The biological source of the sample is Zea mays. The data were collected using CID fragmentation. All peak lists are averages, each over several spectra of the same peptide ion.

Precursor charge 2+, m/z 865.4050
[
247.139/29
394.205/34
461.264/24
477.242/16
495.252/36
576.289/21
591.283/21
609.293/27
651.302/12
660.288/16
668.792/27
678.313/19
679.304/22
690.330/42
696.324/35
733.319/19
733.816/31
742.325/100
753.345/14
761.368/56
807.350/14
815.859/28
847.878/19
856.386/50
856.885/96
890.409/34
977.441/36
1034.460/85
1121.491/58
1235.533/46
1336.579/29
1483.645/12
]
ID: VFFTNSGSEANDSQVK
Estimated probability: 99%
Close rivals: n/a
Modified residues: none
Chemical formula: C74H112N20O28
Calculated mass: 1728.7955 Da
Order taken from the database: S13-K16
Fragment annotation: y4 = 461.264, y5 = 576.289, y6 = 690.330, y7 = 761.368, y8 = 890.409, y9 = 977.441, y10 = 1034.460, y11 = 1121.491, y12 = 1235.533, y13 = 1336.579, y13^2 = 668.792, y14 = 1483.645, y14^2 = 742.325, y15^2 = 815.859, b2 = 247.139, b3 = 394.205, b4 = 495.252, b5 = 609.293, b6 = 696.324, b7 = 753.345, y14-H2O^2 = 733.319, y14-NH3^2 = 733.816, y15-NH3^2 = 807.350, b4-H2O = 477.242, b5-H2O = 591.283, b6-H2O = 678.313, b6-NH3 = 679.304, precursor-H2O^2 = 856.386, precursor-NH3^2 = 856.885